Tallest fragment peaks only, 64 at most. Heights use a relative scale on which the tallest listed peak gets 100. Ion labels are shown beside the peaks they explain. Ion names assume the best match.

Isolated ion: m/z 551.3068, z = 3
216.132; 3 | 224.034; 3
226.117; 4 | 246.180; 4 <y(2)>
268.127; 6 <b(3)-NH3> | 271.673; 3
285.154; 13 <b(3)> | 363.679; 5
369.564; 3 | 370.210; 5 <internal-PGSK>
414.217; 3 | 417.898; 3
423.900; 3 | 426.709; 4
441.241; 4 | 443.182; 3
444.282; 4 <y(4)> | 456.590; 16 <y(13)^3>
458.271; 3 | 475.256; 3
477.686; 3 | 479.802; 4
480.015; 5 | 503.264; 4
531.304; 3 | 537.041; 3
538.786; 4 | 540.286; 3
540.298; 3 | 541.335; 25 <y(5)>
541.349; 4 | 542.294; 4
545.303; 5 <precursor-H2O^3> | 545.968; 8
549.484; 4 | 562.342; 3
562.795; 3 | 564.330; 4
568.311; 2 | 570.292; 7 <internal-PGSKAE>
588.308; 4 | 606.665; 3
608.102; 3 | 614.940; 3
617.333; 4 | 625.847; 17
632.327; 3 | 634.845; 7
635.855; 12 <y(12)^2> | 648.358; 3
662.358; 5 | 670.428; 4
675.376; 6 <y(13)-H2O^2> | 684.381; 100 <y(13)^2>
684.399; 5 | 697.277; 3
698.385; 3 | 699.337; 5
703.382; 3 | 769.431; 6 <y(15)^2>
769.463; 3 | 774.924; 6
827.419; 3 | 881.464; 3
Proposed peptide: NGLPGSKAEEKPPTKV, probability 0.90
Modifications: none | Chemical formula: C72H122N20O24 | Mass error: +2.7 ppm | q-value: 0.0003 | Source protein: Sodium channel regulatory subunit beta-4 (Scn4b, Q7M729) | Position in protein: 213-228 | Protein's organism: Mus musculus | Order not fixed by the main ion series: G2-L3, G5-K11, P13-T14, K15-V16

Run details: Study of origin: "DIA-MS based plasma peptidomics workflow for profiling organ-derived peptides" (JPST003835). Species of origin: Mus musculus. Sample conditions: material: muscle; extract: endogenous peptide extract. Was there a digestion step? No, the peptides were measured without protease treatment. The spectra were recorded on timsTOF HT.